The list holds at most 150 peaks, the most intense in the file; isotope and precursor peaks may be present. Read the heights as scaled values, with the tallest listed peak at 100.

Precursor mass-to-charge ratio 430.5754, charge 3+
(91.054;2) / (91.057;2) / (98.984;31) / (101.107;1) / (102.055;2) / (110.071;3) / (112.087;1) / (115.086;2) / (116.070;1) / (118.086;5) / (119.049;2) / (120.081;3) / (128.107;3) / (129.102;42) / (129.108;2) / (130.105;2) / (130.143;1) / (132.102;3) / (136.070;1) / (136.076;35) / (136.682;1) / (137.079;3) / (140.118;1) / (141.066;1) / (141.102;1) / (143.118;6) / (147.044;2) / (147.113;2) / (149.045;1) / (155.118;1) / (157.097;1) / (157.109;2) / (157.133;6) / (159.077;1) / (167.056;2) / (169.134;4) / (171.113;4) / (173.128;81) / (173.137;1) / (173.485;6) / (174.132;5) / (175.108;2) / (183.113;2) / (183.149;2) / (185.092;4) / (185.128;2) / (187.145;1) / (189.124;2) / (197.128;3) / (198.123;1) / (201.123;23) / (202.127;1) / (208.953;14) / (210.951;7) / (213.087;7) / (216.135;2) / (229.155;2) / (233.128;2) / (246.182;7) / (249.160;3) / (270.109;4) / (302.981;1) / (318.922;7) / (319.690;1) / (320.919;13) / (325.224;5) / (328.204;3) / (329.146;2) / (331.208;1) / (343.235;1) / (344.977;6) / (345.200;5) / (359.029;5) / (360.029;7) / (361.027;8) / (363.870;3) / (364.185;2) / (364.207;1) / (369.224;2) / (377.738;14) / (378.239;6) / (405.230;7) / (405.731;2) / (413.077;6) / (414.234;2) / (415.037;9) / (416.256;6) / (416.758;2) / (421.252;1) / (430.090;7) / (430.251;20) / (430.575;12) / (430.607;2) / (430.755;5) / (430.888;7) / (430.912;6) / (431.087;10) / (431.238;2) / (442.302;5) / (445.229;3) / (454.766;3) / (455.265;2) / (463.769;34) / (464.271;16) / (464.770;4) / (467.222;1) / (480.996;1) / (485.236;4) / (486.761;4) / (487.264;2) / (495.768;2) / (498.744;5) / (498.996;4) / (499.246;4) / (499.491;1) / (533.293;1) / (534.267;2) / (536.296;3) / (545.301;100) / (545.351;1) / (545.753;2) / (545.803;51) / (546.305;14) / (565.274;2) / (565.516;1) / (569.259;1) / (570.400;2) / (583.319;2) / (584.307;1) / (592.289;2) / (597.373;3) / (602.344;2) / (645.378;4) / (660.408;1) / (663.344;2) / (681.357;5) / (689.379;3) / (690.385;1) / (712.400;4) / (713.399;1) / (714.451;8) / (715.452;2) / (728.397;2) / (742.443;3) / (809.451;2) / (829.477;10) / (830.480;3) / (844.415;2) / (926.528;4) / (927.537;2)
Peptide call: SLYPDGSKPVKV
Certainty: very strong, 99%
Competing matches: none in contention
Modifications: none | Chemical formula: C59H96N14O18 | Monoisotopic mass: 1288.7027 Da | Share of listed intensity explained: 52% | Backbone bonds with an ion: 9 of 11 | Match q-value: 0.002 | Protein's organism: Homo sapiens | Stretches of unproven order: S1-L2, G6-S7
Fragment ions: y1 118.09; y2 246.18; y3^2 173.13; y4 442.30; y5 570.40; y7 714.45; y8 829.48; y9 926.53; y9^2 463.77; y10^2 545.30; y10^3 363.87; b2 201.12; b3 364.19; y2-17 229.16; y9-18^2 454.77; y10-18^2 536.30; b2-18 183.11; precursor^3 430.58; internal PV-28 169.13; internal PD-28 185.09; internal PV 197.13; internal SK-18 198.12; internal PD 213.09; internal SK 216.14; internal PDG 270.11; internal KPV 325.22; internal PDGSK 485.24; K immonium 101.11; Y immonium 136.08; Y immonium+i 137.08; b2+i 202.13; y10^3+i 364.21; y9-18^2+i 455.27; y9^2+i 464.27; y9^2+2i 464.77; y10^2+i 545.80; y10^2+2i 546.31; y7+i 715.45; y8+i 830.48; y9+i 927.54

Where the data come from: Species sampled: Homo sapiens. The sample: run type: fraction series; strain: SK-N-MC expressing HLA-A*02:01; material: cells; health: Ewing sarcoma; treatment: interferon gamma; dose: 100 IU/mL; time: 24 h; extract: HLA class I peptides (bb7.2 immunoprecipitation); fraction: 5. The peptides were not produced by a protease digestion step. These are HCD spectra acquired on Orbitrap Fusion.